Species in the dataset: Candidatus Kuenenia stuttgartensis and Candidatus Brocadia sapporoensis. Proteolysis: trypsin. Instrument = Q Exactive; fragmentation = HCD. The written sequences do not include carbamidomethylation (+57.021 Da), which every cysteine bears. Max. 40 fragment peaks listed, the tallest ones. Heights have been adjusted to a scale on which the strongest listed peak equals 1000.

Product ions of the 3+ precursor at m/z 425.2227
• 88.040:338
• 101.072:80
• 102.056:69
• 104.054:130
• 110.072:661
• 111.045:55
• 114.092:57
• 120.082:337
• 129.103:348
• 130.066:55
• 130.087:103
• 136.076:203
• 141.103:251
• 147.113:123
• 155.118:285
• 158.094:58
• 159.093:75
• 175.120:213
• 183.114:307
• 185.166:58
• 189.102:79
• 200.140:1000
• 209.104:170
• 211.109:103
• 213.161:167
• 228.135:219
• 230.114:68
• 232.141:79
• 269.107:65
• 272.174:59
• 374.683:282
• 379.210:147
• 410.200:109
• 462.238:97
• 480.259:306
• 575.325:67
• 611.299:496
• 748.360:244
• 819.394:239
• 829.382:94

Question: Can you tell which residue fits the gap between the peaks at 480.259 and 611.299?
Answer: It works out to 131.040, which fits methionine (M) (residue mass 131.040).

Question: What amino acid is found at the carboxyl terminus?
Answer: Arginine (R)

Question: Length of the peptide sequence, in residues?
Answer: 11 residues long.

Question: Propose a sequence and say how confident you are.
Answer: NINIAHMTFGR, 0.99

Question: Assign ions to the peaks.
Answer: 200.14 a_2, 110.07 immonium H, 611.30 y_5, 120.08 immonium F, 480.26 y_4, 374.68 y_6 2+, 748.36 y_6, 819.39 y_7, 228.14 b_2, 175.12 y_1, 209.10 int. AH, 379.21 y_3, 104.05 immonium M, 410.20 y_7 2+, 211.11 b_2-NH3, 232.14 y_2, 269.11 int. HM, 158.09 y_1-NH3

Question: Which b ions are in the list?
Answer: b2.

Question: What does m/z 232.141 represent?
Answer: For m/z 232.141, the assignment is y_2: the last 2 residues (GR), charge 1+.

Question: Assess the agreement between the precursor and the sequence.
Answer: From the calculated m/z, 425.2205, an error of +5.1 ppm follows.